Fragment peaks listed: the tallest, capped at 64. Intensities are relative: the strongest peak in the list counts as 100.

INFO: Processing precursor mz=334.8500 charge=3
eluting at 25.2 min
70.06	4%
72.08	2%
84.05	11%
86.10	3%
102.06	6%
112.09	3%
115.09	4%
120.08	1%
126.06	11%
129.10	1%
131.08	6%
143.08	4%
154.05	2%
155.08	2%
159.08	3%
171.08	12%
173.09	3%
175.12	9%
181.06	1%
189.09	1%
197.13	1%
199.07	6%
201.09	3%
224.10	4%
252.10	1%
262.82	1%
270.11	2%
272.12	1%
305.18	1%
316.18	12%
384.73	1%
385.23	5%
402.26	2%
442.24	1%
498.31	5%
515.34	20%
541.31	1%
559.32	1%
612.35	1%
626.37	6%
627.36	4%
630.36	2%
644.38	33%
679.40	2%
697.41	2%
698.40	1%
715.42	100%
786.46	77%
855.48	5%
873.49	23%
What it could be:
- ESAAELARR: confident, 99%
Precursor error: +2.8 ppm
Matched intensity: 84%
Cleavages seen: 7 of 8
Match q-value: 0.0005
Protein: Carbohydrate deacetylase (YDJC, A8MPS7)
Residues: 47-55
Precursor neutral mass: 1001.528 Da
Stretches of unproven order: A7-R8
Identified fragments:
715.42: y6
786.46: y7
644.38: y5
873.49: y8
515.34: y4
84.05: imm E-H2O
175.12: y1
626.37: y5-H2O
131.08: internal SA-CO
102.06: a1
199.07: b2-H2O
855.48: y8-H2O
385.23: y3-NH3
498.31: y4-NH3
115.09: internal AA-CO
627.36: y5-NH3
143.08: internal AA
112.09: imm R-NH3
159.08: internal SA
86.10: imm L/I
201.09: internal AE
173.09: internal AE-CO
697.41: y6-H2O
270.11: b3-H2O
402.26: y3
189.09: a2
698.40: y6-NH3
384.73: y7-H2O++
262.82: y7+++
272.12: internal AAE

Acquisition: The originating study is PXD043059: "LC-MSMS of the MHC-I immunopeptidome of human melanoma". The specimen is from Homo sapiens. Conditions of this sample: extract: MHC class I immunoprecipitated peptides. No protease step here; the peptides were measured undigested. MS/MS acquired on orbitrap.